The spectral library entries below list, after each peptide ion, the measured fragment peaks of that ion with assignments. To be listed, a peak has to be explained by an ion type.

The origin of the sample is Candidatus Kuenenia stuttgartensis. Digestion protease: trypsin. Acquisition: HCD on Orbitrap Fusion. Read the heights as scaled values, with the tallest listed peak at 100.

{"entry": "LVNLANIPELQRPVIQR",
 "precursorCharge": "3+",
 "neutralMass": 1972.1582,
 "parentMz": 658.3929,
 "productMz": [175.120, 185.166, 186.088, 200.141, 213.161, 214.120, 228.136, 299.173, 327.204, 398.242, 412.258, 412.294, 413.217, 440.289, 505.320, 511.326, 609.855, 612.387, 618.368, 674.910, 723.419, 731.932, 758.938, 767.451, 823.993, 872.502, 879.522, 881.015, 922.037, 930.549, 992.604, 1218.702, 1235.727],
 "RelativeIntensity": [5, 30, 3, 12, 15, 4, 8, 7, 24, 2, 2, 3, 3, 3, 6, 1, 7, 4, 50, 14, 4, 60, 3, 100, 33, 10, 1, 93, 2, 5, 1, 10, 3],
 "annotation": ["y1+", "a2+", "int AN", "int NL-CO", "b2+", "int VN", "int NL", "int NLA", "b3+", "int VNLA", "int LANI", "a4+", "int NLAN", "b4+", "y8++", "b5+", "y10-NH3++", "y5+", "y10++", "y11++", "y12-NH3++", "y12++", "y13-NH3++", "y13++", "y14++", "y15-NH3++", "y7-NH3+", "y15++", "y16-NH3++", "y16++", "y8-NH3+", "y10-NH3+", "y10+"]}
How sure: 0.99